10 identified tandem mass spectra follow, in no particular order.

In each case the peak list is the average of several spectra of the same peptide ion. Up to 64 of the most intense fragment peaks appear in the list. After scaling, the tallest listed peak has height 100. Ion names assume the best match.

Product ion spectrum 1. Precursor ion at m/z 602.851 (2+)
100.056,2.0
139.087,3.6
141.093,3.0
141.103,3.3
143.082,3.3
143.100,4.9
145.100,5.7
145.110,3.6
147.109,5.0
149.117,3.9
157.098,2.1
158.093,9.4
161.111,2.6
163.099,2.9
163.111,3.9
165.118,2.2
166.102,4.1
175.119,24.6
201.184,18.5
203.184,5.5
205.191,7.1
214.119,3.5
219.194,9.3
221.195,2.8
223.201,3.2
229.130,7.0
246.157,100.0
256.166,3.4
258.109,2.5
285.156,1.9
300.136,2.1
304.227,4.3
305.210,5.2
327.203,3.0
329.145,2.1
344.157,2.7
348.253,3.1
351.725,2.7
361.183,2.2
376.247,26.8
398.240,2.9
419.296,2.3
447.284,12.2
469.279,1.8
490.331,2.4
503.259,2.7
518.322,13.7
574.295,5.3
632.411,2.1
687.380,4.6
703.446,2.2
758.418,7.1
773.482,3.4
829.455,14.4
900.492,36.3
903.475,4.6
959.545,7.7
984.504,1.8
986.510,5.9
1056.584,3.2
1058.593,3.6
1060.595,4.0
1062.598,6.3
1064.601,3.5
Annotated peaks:
175.119	y1
246.157	y2
361.183	y3
503.259	y5
574.295	y6
687.380	y7
758.418	y8
829.455	y9
376.247	b1
447.284	b2
518.322	b3
773.482	b6
959.545	b8
158.093	y1-17
229.130	y2-17
344.157	y3-17
348.253	a1
419.296	a2
490.331	a3
143.082	int(AA)
214.119	int(AAA)
256.166	int(AAL)
258.109	int(AAD)
327.203	int(AALA)
329.145	int(AAAD)
305.210	cleaved tag
Hits:
1. [iTRAQ8plex]-AAALAAADAR | 99%
Backbone bonds with an ion: 9 of 9
Organism: Escherichia coli
Stretches of unproven order: none

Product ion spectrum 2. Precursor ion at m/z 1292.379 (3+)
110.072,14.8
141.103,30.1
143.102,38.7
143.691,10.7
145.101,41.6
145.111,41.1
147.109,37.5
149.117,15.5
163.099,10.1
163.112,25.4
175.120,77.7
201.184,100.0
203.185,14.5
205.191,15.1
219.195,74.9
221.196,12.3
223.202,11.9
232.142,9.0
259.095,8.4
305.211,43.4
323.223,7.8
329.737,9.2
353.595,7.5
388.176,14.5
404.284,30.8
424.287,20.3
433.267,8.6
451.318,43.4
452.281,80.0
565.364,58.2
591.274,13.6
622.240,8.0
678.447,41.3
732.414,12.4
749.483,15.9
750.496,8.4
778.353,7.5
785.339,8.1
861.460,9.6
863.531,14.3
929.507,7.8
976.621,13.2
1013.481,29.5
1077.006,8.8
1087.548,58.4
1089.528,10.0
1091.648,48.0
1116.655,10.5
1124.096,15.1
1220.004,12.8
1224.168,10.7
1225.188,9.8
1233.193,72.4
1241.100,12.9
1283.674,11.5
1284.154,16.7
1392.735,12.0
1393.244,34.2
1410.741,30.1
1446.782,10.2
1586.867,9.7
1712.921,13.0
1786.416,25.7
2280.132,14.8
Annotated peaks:
175.120	y1
732.414	y6
861.460	y7
1087.548	y9
1233.193	y16(2+)
1392.735	y19(2+)
452.281	b1
565.364	b2
678.447	b3
749.483	b4
863.531	b5
976.621	b6
1091.648	b7
1410.741	b10
1224.168	y16-18(2+)
424.287	a1
305.211	cleaved tag
750.496	b4 iso1
1393.244	y19(2+) iso1
Hits:
1. [iTRAQ8plex]-FLLANLN[Deamidated]GFDPAK[iTRAQ8plex]DMVK[iTRAQ8plex]PEEMVVLDR | 90%
Backbone bonds with an ion: 12 of 25
Organism: Escherichia coli
Stretches of unproven order: G8-D10, P11-K17, P18-E19, M21-D25

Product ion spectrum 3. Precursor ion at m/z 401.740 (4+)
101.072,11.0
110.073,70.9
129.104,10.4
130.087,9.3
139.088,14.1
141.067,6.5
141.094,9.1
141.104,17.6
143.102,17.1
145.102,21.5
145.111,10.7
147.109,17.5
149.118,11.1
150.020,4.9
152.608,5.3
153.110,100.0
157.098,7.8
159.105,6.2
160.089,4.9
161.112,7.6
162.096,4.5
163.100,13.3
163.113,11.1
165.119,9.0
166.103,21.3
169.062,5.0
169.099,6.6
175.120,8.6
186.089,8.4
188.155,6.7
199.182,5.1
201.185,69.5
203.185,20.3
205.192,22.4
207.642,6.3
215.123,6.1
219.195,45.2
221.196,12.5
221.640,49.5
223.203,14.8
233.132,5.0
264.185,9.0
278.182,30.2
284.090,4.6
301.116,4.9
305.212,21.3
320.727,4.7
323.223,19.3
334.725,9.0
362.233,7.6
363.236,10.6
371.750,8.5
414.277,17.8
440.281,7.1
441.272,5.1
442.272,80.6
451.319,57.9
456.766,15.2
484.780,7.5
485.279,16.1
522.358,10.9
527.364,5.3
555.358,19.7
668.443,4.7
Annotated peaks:
451.319	y1
522.358	y2
442.272	b1
221.640	b1(2+)
555.358	b2
278.182	b2(2+)
668.443	b3
334.725	b3(2+)
363.236	b4(2+)
484.780	b6(2+)
414.277	a1
527.364	a2
301.116	int(GQD)
101.072	Imm-Q
110.073	Imm-H
305.212	cleaved tag
Hits:
1. [iTRAQ8plex]-HIIGQDNAK[iTRAQ8plex] | 99%
Backbone bonds with an ion: 7 of 8
Organism: Escherichia coli
Stretches of unproven order: Q5-D6

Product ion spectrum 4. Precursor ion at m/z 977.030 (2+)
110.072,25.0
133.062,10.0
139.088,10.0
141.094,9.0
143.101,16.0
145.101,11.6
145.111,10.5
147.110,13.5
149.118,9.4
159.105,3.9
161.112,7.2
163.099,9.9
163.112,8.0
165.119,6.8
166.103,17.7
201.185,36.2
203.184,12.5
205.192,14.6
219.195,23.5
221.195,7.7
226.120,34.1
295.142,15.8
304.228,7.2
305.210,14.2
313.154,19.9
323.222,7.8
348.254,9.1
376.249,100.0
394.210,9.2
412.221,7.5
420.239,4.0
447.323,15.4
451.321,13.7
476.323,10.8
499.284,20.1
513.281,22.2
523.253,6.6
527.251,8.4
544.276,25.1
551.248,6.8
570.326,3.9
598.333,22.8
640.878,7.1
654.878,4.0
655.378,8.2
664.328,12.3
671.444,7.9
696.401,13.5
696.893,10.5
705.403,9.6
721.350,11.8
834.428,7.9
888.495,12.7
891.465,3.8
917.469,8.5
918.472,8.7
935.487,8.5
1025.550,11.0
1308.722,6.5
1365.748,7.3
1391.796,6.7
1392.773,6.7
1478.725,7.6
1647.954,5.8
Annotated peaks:
133.062	y1
544.276	y5
1478.725	y14
376.249	b1
671.444	b4
888.495	b6
1025.550	b7
598.333	b9(2+)
1308.722	b10
654.878	b10(2+)
705.403	b11(2+)
527.251	y5-17
1391.796	b11-18
696.401	b11-18(2+)
348.254	a1
447.323	a2
295.142	int(PQS-18)
313.154	int(PQS)
412.221	int(PQSV)
551.248	int(PVC[Carbamidomethyl]GH)
664.328	int(PVC[Carbamidomethyl]GHL)
110.072	Imm-H
305.210	cleaved tag
696.893	b11-18(2+) iso1
Hits:
1. [iTRAQ8plex]-AVPVC[Carbamidomethyl]GHLGLTPQSVN | 99%
Backbone bonds with an ion: 9 of 15
Organism: Escherichia coli
Stretches of unproven order: P3-V4, C5-G6, L8-G9, P12-V15

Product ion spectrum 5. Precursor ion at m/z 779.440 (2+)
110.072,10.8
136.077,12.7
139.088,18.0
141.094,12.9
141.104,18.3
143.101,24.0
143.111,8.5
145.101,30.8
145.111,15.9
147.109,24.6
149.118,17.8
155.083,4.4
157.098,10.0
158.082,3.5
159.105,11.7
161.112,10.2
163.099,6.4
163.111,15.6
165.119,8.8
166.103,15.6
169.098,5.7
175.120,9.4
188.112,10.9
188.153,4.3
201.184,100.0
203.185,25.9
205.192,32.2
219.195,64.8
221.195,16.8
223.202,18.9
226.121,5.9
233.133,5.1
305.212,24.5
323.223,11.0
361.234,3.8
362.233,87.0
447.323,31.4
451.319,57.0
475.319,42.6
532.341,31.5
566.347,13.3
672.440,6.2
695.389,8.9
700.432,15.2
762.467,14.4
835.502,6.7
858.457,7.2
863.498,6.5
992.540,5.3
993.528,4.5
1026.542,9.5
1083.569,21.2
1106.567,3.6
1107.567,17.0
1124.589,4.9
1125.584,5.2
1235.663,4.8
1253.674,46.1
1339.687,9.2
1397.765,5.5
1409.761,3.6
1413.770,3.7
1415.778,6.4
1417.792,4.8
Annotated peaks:
451.319	y1
566.347	y2
695.389	y3
858.457	y4
1026.542	y6
1083.569	y7
362.233	b1
475.319	b2
532.341	b3
700.432	b5
863.498	b6
992.540	b7
1107.567	b8
447.323	a2
672.440	a5
835.502	a6
226.121	int(GPA)
136.077	Imm-Y
305.212	cleaved tag
993.528	b7 iso1
Hits:
1. [iTRAQ8plex]-GIGPAYEDK[iTRAQ8plex] | 99%
Backbone bonds with an ion: 7 of 8
Organism: Escherichia coli
Stretches of unproven order: P4-A5

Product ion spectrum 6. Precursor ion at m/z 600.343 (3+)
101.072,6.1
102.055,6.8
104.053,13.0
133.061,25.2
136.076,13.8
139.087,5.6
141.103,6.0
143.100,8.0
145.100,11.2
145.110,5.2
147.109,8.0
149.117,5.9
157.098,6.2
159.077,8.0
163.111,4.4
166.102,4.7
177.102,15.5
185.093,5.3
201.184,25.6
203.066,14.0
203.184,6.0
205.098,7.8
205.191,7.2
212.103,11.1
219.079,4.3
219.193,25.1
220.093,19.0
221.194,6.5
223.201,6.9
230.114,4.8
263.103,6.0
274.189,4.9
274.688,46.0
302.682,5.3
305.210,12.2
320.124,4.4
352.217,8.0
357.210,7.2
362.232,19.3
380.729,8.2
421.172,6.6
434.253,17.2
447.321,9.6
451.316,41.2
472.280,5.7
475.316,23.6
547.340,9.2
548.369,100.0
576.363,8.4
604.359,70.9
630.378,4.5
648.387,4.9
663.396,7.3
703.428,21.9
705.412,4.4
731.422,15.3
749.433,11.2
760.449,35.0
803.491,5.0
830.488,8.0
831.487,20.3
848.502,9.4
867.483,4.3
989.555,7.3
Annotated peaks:
451.316	y1
548.369	y2
274.688	y2(2+)
663.396	y3
867.483	y5
362.232	b1
475.316	b2
604.359	b3
703.428	b4
760.449	b5
831.487	b6
989.555	b8
447.321	a2
576.363	a3
803.491	a6
157.098	int(VG)
159.077	int(TG)
177.102	int(GF-28)
205.098	int(GF)
212.103	int(GAT-18)
230.114	int(GAT)
263.103	int(FD)
320.124	int(GFD)
421.172	int(TGFD)
102.055	Imm-E
305.210	cleaved tag
Hits:
1. [iTRAQ8plex]-GLEVGATGFDPK[iTRAQ8plex] | 99%
Backbone bonds with an ion: 11 of 11
Organism: Escherichia coli
Stretches of unproven order: none

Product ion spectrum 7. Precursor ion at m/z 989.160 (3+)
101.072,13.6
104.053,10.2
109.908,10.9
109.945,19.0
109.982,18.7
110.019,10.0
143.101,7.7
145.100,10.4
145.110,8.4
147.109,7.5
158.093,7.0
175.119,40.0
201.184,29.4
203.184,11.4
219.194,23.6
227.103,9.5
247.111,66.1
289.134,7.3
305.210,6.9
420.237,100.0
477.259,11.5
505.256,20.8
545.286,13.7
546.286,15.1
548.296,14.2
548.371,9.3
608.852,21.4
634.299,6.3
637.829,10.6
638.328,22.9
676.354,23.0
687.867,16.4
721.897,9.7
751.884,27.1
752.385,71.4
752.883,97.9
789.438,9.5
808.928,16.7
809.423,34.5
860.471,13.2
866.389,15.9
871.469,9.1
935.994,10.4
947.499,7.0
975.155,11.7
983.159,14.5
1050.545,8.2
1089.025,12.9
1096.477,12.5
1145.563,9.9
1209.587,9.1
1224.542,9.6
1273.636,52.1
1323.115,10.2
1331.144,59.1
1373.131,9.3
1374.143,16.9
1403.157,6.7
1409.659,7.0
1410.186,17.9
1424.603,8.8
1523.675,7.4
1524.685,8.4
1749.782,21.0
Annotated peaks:
175.119	y1
505.256	y4
634.299	y5
866.389	y7
1096.477	y9
1224.542	y10
1424.603	y12
1523.675	y13
1089.025	y19(2+)
1145.563	y20(2+)
1209.587	y21(2+)
1273.636	y23(2+)
420.237	b1
477.259	b2
548.296	b3
676.354	b4
789.438	b5
860.471	b6
721.897	b11(2+)
871.469	b14(2+)
1050.545	b17(2+)
158.093	y1-17
289.134	y2-17
983.159	precursor-18(3+)
101.072	Imm-Q
104.053	Imm-M
305.210	cleaved tag
1524.685	y13 iso1
Hits:
1. [iTRAQ8plex]-DGAQLAALRP[Oxidation]EVAEQTETMEQAMR | 99%
Backbone bonds with an ion: 14 of 23
Organism: Escherichia coli
Stretches of unproven order: A7-E11, A13-E14, T16-E17, T18-M19, Q21-M23

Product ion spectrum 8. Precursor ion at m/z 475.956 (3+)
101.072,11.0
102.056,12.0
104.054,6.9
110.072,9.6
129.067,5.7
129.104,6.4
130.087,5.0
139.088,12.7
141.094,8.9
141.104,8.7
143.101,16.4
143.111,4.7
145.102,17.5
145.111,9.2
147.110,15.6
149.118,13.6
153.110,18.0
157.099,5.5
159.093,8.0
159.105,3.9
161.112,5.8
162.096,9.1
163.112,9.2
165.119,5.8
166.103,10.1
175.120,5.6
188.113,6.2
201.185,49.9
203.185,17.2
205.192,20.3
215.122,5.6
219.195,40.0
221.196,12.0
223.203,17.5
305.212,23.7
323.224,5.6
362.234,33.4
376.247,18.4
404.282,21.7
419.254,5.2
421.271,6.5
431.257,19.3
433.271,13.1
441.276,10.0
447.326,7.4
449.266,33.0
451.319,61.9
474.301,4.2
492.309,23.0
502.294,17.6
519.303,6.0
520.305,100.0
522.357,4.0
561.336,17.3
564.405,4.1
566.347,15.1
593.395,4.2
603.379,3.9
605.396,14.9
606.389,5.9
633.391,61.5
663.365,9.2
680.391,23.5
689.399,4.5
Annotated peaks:
451.319	y1
566.347	y2
680.391	y3
362.234	b1
449.266	b2
520.305	b3
633.391	b4
663.365	y3-17
431.257	b2-18
502.294	b3-18
421.271	a2
492.309	a3
605.396	a4
305.212	cleaved tag
606.389	a4 iso1
Hits:
1. [iTRAQ8plex]-GSALINDK[iTRAQ8plex] | 99%
Backbone bonds with an ion: 7 of 7
Organism: Escherichia coli
Stretches of unproven order: none

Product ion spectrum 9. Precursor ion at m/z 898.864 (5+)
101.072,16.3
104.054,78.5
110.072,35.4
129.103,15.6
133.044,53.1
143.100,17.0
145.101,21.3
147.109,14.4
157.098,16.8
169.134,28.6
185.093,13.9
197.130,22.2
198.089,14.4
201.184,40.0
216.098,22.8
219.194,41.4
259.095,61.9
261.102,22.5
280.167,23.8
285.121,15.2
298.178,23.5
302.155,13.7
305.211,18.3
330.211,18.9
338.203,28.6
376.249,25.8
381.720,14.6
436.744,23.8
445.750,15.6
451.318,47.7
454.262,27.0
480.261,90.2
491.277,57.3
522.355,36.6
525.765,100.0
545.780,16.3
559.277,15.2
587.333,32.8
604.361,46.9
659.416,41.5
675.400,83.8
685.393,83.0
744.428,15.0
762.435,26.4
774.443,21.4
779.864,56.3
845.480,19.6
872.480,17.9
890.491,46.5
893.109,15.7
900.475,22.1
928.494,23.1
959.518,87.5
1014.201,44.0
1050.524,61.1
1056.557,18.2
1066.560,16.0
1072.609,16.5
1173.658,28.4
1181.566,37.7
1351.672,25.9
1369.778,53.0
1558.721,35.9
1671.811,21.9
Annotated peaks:
451.318	y1
522.355	y2
659.416	y3
330.211	y3(2+)
774.443	y4
845.480	y5
959.518	y6
480.261	y6(2+)
1072.609	y7
1173.658	y8
587.333	y8(2+)
1369.778	y10
685.393	y10(2+)
1014.201	y25(3+)
376.249	b1
491.277	b2
604.361	b3
675.400	b4
762.435	b5
890.491	b6
1050.524	b7
1181.566	b8
1351.672	b10
744.428	b5-18
872.480	b6-18
129.103	int(GV-28)
157.098	int(GV)
169.134	int(VP-28)
185.093	int(PS)
197.130	int(VP)
198.089	int(SQ-18)
216.098	int(SQ)
280.167	int(PVT-18)
298.178	int(PVT)
302.155	int(MLG)
101.072	Imm-Q
104.054	Imm-M
110.072	Imm-H
133.044	Imm-C(cam)
305.211	cleaved tag
Hits:
1. [iTRAQ8plex]-ADLASQC[Carbamidomethyl]MLGVPSYDRPLVQGDTNDLPVTINADHAK[iTRAQ8plex] | 99%
Backbone bonds with an ion: 19 of 35
Organism: Escherichia coli
Stretches of unproven order: L9-G10, P12-L26, P27-V28

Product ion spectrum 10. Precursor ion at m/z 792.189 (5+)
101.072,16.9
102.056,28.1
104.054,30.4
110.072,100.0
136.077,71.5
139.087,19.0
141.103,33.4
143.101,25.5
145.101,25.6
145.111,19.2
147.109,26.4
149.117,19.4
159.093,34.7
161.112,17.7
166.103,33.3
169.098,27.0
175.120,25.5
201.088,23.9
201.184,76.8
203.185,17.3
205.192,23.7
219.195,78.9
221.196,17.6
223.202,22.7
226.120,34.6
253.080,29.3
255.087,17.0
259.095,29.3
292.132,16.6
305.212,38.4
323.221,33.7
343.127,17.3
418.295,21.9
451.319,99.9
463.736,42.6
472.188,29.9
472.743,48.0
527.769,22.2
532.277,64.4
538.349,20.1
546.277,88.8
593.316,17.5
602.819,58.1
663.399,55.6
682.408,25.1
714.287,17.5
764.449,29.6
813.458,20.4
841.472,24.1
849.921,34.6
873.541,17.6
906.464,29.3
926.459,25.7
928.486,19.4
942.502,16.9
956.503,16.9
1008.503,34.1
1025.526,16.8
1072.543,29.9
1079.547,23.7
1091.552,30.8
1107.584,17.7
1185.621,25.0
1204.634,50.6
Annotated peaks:
451.319	y1
682.408	y4
813.458	y5
942.502	y6
1079.547	y7
849.921	y13(2+)
906.464	y14(2+)
472.743	b7(2+)
1091.552	b8
546.277	b8(2+)
1204.634	b9
602.819	b9(2+)
926.459	b7-18
463.736	b7-18(2+)
226.120	int(PAG)
292.132	int(GAY)
472.188	int(PAGMD)
102.056	Imm-E
104.054	Imm-M
110.072	Imm-H
136.077	Imm-Y
159.093	Imm-W
305.212	cleaved tag
Hits:
1. [iTRAQ8plex]-AHEGSTGFIPAGMDGNAEVIGAYAWAHEMSSGK[iTRAQ8plex] | 90%
Backbone bonds with an ion: 10 of 32
Organism: Escherichia coli
Stretches of unproven order: A1-G7, P10-V19, G21-A26, S30-G32

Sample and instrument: Derived from Escherichia coli. Dissociation method: HCD.